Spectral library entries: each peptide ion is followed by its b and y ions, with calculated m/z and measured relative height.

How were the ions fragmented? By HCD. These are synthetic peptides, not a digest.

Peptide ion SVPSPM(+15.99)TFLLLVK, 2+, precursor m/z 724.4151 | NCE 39
> 147.113 510 y1
> 187.108 171 b2
> 246.181 445 y2
> 359.265 189 y3
> 472.349 155 y4
> 539.322 999 y9^2+
> 582.839 49 y10^2+
> 585.433 153 y5
> 732.502 248 y6
> 833.549 410 y7
> 980.585 167 y8
> 1077.638 122 y9
> 1164.670 46 y10
> 1261.722 35 y11

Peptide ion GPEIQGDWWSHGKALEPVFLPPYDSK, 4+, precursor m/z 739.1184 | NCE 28
> 147.113 28 y1
> 155.081 71 b2
> 234.145 79 y2
> 284.124 195 b3
> 353.674 306 y6^2+
> 397.208 59 b4
> 410.216 23 y7^2+
> 525.267 62 b5
> 535.296 19 y14^3+
> 581.811 57 y10^2+
> 609.288 135 y5
> 630.304 54 b17^3+
> 663.327 116 b18^3+
> 706.341 999 y6
> 712.350 110 b19^3+
> 750.044 40 b20^3+
> 775.363 20 b14^2+
> 782.395 17 b21^3+
> 802.440 20 y14^2+
> 810.402 32 y21^3+
> 819.425 121 y7
> 831.905 22 b15^2+
> 853.089 22 y22^3+
> 890.783 18 y23^3+
> 896.426 87 b16^2+
> 966.493 165 y8
> 994.487 104 b18^2+
> 1068.021 139 b19^2+
> 1124.563 72 b20^2+
> 1162.614 30 y10

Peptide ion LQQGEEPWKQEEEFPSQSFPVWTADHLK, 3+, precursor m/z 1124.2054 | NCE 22
> 242.150 85 b2
> 533.788 77 y9^2+
> 556.273 81 b5
> 684.367 76 y6
> 806.368 98 b13^2+
> 806.910 999 y14^2+
> 870.447 231 y7
> 879.902 415 b14^2+
> 880.444 392 y15^2+
> 971.945 77 b16^2+
> 1035.974 117 b17^2+
> 1066.568 708 y9
> 1079.490 406 b18^2+
> 1153.024 383 b19^2+
> 1213.636 138 y10
> 1251.085 111 b21^2+
> 1343.651 115 y22^2+
> 1353.643 85 b11
> 1501.204 125 y25^2+
> 1556.210 83 b26^2+
> 1565.233 110 y26^2+
> 1612.812 447 y14
> 1758.797 309 b14

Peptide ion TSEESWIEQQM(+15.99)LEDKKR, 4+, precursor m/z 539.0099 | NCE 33
> 175.119 198 y1
> 189.087 165 b2
> 216.158 23 y3^2+
> 273.672 15 y4^2+
> 303.214 71 y2
> 318.130 41 b3
> 338.193 14 y5^2+
> 394.735 51 y6^2+
> 397.877 9 y9^3+
> 431.309 184 y3
> 440.891 8 y10^3+
> 447.172 76 b4
> 468.253 112 y7^2+
> 478.585 29 y11^3+
> 532.282 163 y8^2+
> 534.204 80 b5
> 540.612 6 y12^3+
> 546.336 119 y4
> 596.311 284 y9^2+
> 660.832 999 y10^2+
> 675.378 119 y5
> 717.375 355 y11^2+
> 720.284 120 b6
> 788.462 109 y6
> 810.414 41 y12^2+
> 833.368 22 b7
> 853.930 46 y13^2+
> 918.451 27 y14^2+
> 935.498 63 y7
> 1063.556 35 y8
> 1320.658 5 y10

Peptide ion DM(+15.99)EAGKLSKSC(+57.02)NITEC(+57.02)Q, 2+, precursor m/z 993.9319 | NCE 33
> 147.076 261 y1
> 263.070 841 b2
> 307.107 999 y2
> 392.112 828 b3
> 436.150 122 y3
> 463.149 379 b4
> 520.171 333 b5
> 537.197 198 y4
> 648.266 60 b6
> 650.281 53 y5
> 669.295 155 b12^2+
> 670.303 39 y11^2+
> 725.837 71 b13^2+
> 761.350 277 b7
> 762.861 58 y13^2+
> 776.361 80 b14^2+
> 840.882 72 b15^2+
> 848.382 188 b8
> 920.897 93 b16^2+
> 976.477 127 b9
> 1226.514 128 y10
> 1450.667 59 b13

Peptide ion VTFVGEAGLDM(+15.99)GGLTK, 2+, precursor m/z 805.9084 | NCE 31
> 147.113 42 y1
> 201.123 202 b2
> 248.160 106 y2
> 348.192 271 b3
> 361.245 30 y3
> 418.266 46 y4
> 447.260 68 b4
> 475.287 130 y5
> 489.750 24 y10^2+
> 504.282 29 b5
> 554.271 6 y11^2+
> 582.782 26 y12^2+
> 622.323 249 y6
> 632.316 55 y13^2+
> 633.324 34 b6
> 704.361 22 b7
> 705.850 22 y14^2+
> 737.350 220 y7
> 756.374 6 y15^2+
> 850.434 114 y8
> 907.455 588 y9
> 978.492 493 y10
> 1107.535 173 y11
> 1164.557 999 y12
> 1263.625 211 y13
> 1410.693 75 y14

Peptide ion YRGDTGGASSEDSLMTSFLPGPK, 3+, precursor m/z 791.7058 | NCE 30
> 147.113 72 y1
> 244.166 120 y2
> 301.187 96 y3
> 320.172 22 b2
> 389.678 32 b8^2+
> 398.240 999 y4
> 433.194 62 b9^2+
> 489.260 29 y9^2+
> 492.220 39 b4
> 511.324 153 y5
> 593.268 26 b5
> 598.744 72 b12^2+
> 642.260 161 b13^2+
> 650.289 29 b6
> 658.392 168 y6
> 698.802 80 b14^2+
> 707.311 69 b7
> 745.424 385 y7
> 778.348 251 b8
> 846.472 710 y8
> 865.380 154 b9
> 952.412 199 b10
> 977.512 546 y9
> 1081.454 78 b11
> 1090.597 84 y10
> 1177.629 46 y11
> 1196.481 77 b12
> 1283.513 138 b13
> 1292.656 43 y12
> 1396.598 114 b14

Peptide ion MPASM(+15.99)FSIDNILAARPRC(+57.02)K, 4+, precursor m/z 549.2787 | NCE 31
> 147.113 117 y1
> 300.138 21 b3
> 387.170 39 b4
> 394.221 24 y6^2+
> 429.740 145 y7^2+
> 486.282 532 y8^2+
> 534.205 199 b5
> 542.824 163 y9^2+
> 560.297 23 y4
> 599.846 408 y10^2+
> 603.315 21 y15^3+
> 657.359 999 y11^2+
> 681.273 111 b6
> 688.356 107 y18^3+
> 713.901 567 y12^2+
> 716.398 41 y5
> 757.417 224 y13^2+
> 768.305 112 b7
> 830.951 70 y14^2+
> 881.390 20 b8
> 996.417 20 b9
> 1110.459 32 b10

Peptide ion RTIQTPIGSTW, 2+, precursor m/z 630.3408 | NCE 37
> 205.097 944 y1
> 258.156 42 b2
> 300.677 81 b5^2+
> 306.145 599 y2
> 349.203 45 b6^2+
> 371.240 96 b3
> 405.745 21 b7^2+
> 434.256 13 b8^2+
> 450.198 13 y4
> 499.299 340 b4
> 600.346 999 b5
> 660.335 109 y6
> 697.399 38 b6
> 761.383 13 y7
> 810.483 469 b7
> 867.505 578 b8
> 954.537 327 b9
> 1055.584 220 b10

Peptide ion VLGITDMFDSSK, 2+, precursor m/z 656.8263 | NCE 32
> 147.113 28 y1
> 213.160 471 b2
> 234.145 34 y2
> 270.181 506 b3
> 321.177 149 y3
> 383.265 31 b4
> 436.204 124 y4
> 465.697 12 y8^2+
> 484.313 7 b5
> 522.239 14 y9^2+
> 583.272 151 y5
> 607.292 28 y11^2+
> 714.313 194 y6
> 829.340 203 y7
> 930.387 769 y8
> 1043.471 95 y9
> 1100.493 999 y10
> 1213.577 86 y11